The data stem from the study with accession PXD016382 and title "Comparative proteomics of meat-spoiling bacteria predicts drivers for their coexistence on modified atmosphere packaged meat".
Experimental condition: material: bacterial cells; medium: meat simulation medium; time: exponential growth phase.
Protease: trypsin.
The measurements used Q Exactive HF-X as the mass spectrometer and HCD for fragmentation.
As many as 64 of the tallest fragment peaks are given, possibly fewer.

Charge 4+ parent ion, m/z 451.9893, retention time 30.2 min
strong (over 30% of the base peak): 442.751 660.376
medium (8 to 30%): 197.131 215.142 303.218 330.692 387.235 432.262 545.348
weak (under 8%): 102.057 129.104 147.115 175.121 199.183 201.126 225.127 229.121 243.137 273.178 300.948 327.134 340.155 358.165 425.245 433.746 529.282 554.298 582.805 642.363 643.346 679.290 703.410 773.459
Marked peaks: no assignments
Best match: none found